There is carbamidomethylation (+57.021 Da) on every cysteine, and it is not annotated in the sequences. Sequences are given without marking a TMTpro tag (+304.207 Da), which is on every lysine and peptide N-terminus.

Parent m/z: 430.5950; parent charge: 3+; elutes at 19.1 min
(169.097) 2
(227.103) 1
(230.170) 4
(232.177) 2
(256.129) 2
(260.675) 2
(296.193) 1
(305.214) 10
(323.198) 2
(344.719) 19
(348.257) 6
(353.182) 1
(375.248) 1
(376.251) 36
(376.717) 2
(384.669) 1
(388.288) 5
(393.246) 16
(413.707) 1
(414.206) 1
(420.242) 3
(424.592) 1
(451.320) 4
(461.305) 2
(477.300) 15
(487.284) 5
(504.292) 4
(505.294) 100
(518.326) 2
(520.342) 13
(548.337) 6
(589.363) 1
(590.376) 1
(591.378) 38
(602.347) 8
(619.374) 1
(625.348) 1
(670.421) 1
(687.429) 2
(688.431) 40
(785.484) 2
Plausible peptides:
1) AEPPAS[Dehydrated]K, probability 0.90
Elemental formula: C46[13C]14H98N10[15N]4O16; Monoisotopic mass: 1288.7636 Da; Precursor error: -0.4 ppm; Matched intensity: 87%; Cleavages seen: 6 of 6; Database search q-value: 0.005; Protein: Receptor expression-enhancing protein 2 (Reep2, Q8VCD6); Organism: Mus musculus; Measured neutral mass: 1288.763 Da; Residues the ladder does not order: none
Labelled peaks:
169.097	int PA
227.103	int EP
260.675	y2++
296.193	y3++
305.214	tag ion
344.719	y4++
348.257	a1
376.251	b1
393.246	y5++
424.592	p-H2O+++
451.320	y1
477.300	a2
487.284	b2-H2O
505.294	b2
520.342	y2
591.378	y3
602.347	b3
670.421	y4-H2O
688.431	y4
785.484	y5

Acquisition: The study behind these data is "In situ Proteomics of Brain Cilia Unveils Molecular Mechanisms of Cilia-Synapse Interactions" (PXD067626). This sample is of Mus musculus origin. Sample conditions: extract: streptavidin-enriched biotinylated proteins; fraction: fraction 5. Digestion of the proteins employed trypsin. The data were collected using HCD fragmentation.